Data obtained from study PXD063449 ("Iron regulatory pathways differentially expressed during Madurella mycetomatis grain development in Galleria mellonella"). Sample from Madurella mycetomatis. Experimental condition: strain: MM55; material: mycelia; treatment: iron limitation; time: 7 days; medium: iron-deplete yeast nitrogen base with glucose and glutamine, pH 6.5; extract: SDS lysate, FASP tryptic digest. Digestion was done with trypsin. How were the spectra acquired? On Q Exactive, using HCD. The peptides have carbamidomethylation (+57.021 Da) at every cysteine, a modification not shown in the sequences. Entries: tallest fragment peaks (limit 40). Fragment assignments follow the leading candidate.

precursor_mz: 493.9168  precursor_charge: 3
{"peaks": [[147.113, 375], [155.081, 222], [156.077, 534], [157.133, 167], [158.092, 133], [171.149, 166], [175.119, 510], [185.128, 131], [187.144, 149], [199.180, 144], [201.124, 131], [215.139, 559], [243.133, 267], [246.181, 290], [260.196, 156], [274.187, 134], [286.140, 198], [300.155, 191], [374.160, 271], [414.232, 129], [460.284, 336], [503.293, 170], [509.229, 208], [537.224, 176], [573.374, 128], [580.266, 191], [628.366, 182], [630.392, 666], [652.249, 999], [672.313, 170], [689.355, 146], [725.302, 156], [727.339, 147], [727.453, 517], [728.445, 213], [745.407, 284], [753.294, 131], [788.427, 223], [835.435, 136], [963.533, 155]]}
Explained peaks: 175.119 is y1 +R, 460.284 is y4 +TIA, 573.374 is y5 +L, 630.392 is y6 +G, 727.453 is y7 +P, 374.160 is b3 +RGC, 537.224 is b4 +Y, 652.249 is b5 +D, 753.294 is b6 +T, 158.092 is y1-NH3, 509.229 is a4, 725.302 is a6
Proposed sequence: RGCYDTPGLTIAR (0.99)
Molecular formula: C62H102N20O20S
Precursor mass error: -1.0 ppm
Share of listed intensity explained: 42%
Cleavages seen: 8 of 12
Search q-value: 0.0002
From protein: Argininosuccinate synthase (MMYC01_202371, A0A175W9J8)
Position in protein: 292-304
Specificity: one end was not made by the enzyme